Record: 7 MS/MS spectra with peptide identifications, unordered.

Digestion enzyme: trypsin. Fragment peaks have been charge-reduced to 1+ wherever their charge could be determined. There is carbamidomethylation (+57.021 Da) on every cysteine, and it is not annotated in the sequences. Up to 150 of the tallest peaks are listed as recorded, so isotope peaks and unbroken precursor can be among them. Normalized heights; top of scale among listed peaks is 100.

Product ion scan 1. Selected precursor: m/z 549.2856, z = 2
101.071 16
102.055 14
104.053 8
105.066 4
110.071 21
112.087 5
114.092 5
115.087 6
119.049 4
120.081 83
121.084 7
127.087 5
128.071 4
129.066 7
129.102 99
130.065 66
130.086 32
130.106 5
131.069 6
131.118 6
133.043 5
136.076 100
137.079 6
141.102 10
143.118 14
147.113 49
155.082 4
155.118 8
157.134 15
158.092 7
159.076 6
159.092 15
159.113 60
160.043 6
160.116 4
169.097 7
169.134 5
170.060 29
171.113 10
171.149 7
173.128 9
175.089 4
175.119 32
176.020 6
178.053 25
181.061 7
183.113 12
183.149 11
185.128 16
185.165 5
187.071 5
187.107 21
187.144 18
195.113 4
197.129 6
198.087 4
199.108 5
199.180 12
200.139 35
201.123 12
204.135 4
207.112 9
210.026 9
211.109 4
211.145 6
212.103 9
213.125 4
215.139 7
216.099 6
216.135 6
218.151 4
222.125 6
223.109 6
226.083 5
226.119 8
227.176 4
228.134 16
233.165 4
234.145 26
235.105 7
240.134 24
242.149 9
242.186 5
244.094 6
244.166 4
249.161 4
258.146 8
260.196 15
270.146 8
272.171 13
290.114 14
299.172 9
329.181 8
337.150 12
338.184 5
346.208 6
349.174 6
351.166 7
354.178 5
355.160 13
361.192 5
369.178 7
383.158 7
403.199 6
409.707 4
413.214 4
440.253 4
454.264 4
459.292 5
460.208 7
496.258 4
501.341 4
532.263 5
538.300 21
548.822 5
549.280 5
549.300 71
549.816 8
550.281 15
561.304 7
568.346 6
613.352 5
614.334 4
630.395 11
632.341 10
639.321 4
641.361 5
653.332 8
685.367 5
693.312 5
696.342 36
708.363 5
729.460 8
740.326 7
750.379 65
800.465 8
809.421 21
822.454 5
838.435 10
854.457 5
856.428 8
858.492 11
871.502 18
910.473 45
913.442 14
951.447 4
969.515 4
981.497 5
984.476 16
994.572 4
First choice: IAYPDSLYR [secure]
Share of listed intensity explained: 16% | Cleavages seen: 7 of 8
Marked peaks: 175.12 is y1, 338.18 is y2, 538.30 is y4, 653.33 is y5, 750.38 is y6, 913.44 is y7, 984.48 is y8, 185.13 is b2, 158.09 is y1-17, 157.13 is a2, 112.09 is immonium R-17, 136.08 is immonium Y, 137.08 is immonium Y iso1

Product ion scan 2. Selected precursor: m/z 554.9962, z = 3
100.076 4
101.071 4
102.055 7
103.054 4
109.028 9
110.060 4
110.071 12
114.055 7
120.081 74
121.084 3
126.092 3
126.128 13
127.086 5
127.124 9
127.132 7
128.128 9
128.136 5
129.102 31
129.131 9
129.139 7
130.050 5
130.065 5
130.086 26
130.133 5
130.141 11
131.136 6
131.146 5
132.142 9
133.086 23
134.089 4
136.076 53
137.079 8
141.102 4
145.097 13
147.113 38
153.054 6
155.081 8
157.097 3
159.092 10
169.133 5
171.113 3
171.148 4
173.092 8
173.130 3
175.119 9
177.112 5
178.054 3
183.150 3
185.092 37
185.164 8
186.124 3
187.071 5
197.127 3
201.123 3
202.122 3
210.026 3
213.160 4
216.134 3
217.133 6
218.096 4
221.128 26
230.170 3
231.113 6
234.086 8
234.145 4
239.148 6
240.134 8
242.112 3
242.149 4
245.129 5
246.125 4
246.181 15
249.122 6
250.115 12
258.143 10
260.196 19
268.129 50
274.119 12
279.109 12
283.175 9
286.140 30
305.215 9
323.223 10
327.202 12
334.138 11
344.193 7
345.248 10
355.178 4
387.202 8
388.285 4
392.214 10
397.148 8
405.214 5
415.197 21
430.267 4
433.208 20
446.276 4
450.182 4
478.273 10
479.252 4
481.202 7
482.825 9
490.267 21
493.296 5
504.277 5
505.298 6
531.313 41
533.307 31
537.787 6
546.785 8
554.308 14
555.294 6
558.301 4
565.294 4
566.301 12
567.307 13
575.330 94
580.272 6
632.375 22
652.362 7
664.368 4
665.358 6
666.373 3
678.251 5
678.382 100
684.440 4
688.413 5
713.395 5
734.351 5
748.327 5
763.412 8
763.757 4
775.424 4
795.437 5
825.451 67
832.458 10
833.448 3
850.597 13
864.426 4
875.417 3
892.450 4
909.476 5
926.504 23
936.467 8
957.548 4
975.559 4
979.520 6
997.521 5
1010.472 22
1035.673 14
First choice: VLKPVFFGSLPFGVR [probable]
Share of listed intensity explained: 15% | Cleavages seen: 7 of 14
Marked peaks: 175.12 is y1, 478.27 is y4, 575.33 is y5, 688.41 is y6, 832.46 is y8, 979.52 is y9, 490.27 is y9^2, 213.16 is b2, 684.44 is b6, 975.56 is b9, 558.30 is y5-17, 957.55 is b9-18, 185.16 is a2, 120.08 is immonium F, 121.08 is immonium F iso1

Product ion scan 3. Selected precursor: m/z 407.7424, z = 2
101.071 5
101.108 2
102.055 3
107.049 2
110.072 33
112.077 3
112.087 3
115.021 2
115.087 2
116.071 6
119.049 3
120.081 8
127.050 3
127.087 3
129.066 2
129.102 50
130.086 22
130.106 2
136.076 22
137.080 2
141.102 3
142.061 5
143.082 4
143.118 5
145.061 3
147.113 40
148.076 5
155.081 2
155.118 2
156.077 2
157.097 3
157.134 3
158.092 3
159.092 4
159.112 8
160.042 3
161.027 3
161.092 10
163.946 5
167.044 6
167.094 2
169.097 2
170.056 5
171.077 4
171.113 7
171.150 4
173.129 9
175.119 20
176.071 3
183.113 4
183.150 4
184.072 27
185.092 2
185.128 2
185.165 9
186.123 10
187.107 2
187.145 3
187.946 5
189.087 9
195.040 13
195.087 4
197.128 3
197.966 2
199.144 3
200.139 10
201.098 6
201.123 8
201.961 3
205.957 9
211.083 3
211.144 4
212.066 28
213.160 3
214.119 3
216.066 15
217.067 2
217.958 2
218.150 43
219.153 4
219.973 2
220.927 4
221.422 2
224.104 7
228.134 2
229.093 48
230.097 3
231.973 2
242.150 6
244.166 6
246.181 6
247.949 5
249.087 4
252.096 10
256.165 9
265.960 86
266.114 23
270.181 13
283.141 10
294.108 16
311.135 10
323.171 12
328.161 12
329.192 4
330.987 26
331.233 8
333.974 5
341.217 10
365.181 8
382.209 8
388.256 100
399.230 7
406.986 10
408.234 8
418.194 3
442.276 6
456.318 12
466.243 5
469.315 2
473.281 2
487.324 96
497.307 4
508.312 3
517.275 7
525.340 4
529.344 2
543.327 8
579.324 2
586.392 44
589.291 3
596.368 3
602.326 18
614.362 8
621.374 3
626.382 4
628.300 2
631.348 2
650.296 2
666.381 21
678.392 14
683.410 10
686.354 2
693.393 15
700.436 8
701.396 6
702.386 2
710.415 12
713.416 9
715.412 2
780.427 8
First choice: NNVVGLAK [secure]
Share of listed intensity explained: 42% | Cleavages seen: 7 of 7
Marked peaks: 147.11 is y1, 218.15 is y2, 331.23 is y3, 388.26 is y4, 487.32 is y5, 244.17 is y5^2, 586.39 is y6, 700.44 is y7, 229.09 is b2, 328.16 is b3, 129.10 is y1-18, 130.09 is y1-17, 200.14 is y2-18, 201.12 is y2-17, 683.41 is y7-17, 211.08 is b2-18, 212.07 is b2-17, 311.14 is b3-17, 466.24 is b5-18, 579.32 is b6-18, 201.10 is a2, 399.23 is p-17^2, 242.15 is internal GLA, 256.17 is internal VVG, 270.18 is internal VGL, 341.22 is internal VGLA, 101.11 is immonium K, 130.11 is y1-18 iso1, 219.15 is y2 iso1, 230.10 is b2 iso1

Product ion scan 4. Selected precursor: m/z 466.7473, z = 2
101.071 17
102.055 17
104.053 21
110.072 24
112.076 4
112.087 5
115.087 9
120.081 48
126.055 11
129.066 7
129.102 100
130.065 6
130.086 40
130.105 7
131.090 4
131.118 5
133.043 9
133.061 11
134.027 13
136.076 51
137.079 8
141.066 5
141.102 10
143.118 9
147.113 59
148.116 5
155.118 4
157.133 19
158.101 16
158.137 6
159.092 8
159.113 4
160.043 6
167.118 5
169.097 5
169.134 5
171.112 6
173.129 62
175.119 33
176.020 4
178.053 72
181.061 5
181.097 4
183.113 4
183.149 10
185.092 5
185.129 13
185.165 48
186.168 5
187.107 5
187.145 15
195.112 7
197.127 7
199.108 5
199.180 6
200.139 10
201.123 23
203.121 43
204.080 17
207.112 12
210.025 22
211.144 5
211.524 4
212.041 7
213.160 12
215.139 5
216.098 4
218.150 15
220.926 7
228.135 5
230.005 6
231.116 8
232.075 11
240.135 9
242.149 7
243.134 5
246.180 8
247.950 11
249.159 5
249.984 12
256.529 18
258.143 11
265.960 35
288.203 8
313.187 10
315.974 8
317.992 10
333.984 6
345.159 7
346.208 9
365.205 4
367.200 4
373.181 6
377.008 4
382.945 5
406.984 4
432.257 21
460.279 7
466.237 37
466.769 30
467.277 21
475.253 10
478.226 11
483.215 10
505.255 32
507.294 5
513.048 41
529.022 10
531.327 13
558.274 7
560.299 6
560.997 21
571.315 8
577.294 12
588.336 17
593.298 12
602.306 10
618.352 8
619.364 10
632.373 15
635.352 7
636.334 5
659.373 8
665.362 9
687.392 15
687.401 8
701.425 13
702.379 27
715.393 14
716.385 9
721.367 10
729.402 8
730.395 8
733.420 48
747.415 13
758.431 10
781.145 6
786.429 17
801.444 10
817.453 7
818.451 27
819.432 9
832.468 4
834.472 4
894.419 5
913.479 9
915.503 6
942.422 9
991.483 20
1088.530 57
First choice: MVNLEGAAK [secure]
Share of listed intensity explained: 21% | Cleavages seen: 7 of 8
Marked peaks: 147.11 is y1, 218.15 is y2, 346.21 is y4, 475.25 is y5, 588.34 is y6, 702.38 is y7, 801.44 is y8, 231.12 is b2, 345.16 is b3, 129.10 is y1-18, 130.09 is y1-17, 200.14 is y2-18, 201.12 is y2-17, 203.12 is a2, 102.06 is immonium E, 104.05 is immonium M, 130.11 is y1-18 iso1, 131.09 is y1-17 iso1, 148.12 is y1 iso1

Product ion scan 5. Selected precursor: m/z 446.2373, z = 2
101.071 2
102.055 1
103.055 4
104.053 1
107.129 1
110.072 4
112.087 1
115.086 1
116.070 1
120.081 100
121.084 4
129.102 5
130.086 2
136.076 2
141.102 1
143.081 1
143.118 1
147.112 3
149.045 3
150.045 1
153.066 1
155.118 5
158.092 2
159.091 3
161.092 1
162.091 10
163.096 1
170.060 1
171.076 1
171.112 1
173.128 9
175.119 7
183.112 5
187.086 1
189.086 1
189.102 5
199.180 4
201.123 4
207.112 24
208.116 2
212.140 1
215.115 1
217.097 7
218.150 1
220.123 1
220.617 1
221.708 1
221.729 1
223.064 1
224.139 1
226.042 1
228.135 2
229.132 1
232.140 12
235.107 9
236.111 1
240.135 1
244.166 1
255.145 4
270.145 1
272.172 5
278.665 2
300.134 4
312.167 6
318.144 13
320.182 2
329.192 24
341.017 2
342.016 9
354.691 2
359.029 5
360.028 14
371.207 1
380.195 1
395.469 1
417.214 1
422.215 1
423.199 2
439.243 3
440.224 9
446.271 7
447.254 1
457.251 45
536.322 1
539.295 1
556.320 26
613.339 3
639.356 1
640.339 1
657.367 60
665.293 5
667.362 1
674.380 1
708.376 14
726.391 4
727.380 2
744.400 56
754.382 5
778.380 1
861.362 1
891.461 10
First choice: FSTVQGPR [secure]
Share of listed intensity explained: 72% | Cleavages seen: 7 of 7
Marked peaks: 175.12 is y1, 272.17 is y2, 329.19 is y3, 457.25 is y4, 229.13 is y4^2, 556.32 is y5, 278.67 is y5^2, 657.37 is y6, 744.40 is y7, 235.11 is b2, 158.09 is y1-17, 255.15 is y2-17, 312.17 is y3-17, 439.24 is y4-18, 440.22 is y4-17, 220.62 is y4-17^2, 539.30 is y5-17, 639.36 is y6-18, 640.34 is y6-17, 320.18 is y6-18^2, 726.39 is y7-18, 727.38 is y7-17, 217.10 is b2-18, 318.14 is b3-18, 417.21 is b4-18, 207.11 is a2, 161.09 is internal ST-28, 171.08 is internal ST-18, 173.13 is internal TV-28, 183.11 is internal TV-18, 189.09 is internal ST, 201.12 is internal TV, 228.14 is internal VQ, 101.07 is immonium Q, 112.09 is immonium R-17, 120.08 is immonium F, 121.08 is immonium F iso1, 208.12 is a2 iso1, 236.11 is b2 iso1

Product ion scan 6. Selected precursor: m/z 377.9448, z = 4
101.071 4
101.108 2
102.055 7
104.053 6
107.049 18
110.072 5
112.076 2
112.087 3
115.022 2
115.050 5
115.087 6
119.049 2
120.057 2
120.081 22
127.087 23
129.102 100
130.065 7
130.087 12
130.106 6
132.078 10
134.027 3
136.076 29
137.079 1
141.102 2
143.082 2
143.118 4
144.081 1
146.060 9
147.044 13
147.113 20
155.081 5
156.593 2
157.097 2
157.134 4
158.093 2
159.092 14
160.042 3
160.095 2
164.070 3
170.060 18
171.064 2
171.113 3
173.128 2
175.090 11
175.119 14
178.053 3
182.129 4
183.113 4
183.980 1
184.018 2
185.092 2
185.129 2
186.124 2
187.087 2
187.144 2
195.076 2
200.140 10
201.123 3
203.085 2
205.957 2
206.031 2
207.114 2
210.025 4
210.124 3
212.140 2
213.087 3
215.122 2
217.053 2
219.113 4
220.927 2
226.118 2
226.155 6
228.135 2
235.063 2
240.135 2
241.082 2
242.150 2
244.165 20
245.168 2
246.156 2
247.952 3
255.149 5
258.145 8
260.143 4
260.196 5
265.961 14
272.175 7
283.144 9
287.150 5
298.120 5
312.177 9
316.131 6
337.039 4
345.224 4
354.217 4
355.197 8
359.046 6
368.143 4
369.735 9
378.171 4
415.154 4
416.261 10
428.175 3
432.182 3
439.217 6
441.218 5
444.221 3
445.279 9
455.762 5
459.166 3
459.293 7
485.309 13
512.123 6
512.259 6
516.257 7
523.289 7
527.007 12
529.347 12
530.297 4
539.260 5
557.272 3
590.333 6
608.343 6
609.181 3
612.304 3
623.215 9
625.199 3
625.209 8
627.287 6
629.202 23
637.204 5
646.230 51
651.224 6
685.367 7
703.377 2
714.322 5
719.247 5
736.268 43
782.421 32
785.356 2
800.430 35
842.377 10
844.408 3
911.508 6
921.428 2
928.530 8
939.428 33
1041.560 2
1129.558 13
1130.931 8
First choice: WLAAKPGASDAEHR [probable]
Share of listed intensity explained: 12% | Cleavages seen: 9 of 13
Marked peaks: 175.12 is y1, 312.18 is y2, 156.59 is y2^2, 441.22 is y3, 512.26 is y4, 627.29 is y5, 714.32 is y6, 785.36 is y7, 842.38 is y8, 939.43 is y9, 158.09 is y1-17, 921.43 is y9-18, 272.18 is a2, 101.11 is immonium K, 102.06 is immonium E, 110.07 is immonium H, 112.09 is immonium R-17, 159.09 is immonium W, 160.10 is immonium W iso1

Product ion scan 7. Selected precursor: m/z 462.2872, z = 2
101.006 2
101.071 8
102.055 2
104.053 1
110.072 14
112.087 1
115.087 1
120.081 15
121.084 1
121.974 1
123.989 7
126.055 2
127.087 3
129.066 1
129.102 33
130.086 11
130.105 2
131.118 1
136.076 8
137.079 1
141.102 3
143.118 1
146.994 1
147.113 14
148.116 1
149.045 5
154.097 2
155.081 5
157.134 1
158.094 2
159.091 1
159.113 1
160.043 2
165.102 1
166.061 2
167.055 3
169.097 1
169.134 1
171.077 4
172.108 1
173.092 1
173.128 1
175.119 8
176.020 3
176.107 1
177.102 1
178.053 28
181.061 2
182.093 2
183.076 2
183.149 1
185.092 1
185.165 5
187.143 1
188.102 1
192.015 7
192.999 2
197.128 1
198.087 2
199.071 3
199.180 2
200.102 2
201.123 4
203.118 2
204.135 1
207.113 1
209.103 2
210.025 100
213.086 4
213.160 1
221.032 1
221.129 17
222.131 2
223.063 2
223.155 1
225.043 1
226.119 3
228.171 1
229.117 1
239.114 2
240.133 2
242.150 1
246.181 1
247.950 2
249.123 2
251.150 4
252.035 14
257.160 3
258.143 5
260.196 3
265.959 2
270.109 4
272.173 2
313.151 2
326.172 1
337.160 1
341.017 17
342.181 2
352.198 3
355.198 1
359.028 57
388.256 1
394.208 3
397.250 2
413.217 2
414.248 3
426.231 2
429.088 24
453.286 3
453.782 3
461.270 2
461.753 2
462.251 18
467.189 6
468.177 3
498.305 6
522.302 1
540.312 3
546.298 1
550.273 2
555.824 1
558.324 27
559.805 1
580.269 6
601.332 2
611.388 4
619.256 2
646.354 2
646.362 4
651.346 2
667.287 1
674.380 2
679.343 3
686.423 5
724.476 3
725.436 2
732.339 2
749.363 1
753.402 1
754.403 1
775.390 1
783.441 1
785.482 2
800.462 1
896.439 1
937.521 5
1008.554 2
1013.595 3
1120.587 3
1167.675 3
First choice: QALLTHLK [probable]
Share of listed intensity explained: 17% | Cleavages seen: 6 of 7
Marked peaks: 147.11 is y1, 260.20 is y2, 397.25 is y3, 498.31 is y4, 611.39 is y5, 724.48 is y6, 200.10 is b2, 129.10 is y1-18, 130.09 is y1-17, 182.09 is b2-18, 183.08 is b2-17, 646.36 is b6-18, 101.07 is a1, 172.11 is a2, 453.29 is p-18^2, 453.78 is p-17^2, 110.07 is immonium H, 130.11 is y1-18 iso1, 148.12 is y1 iso1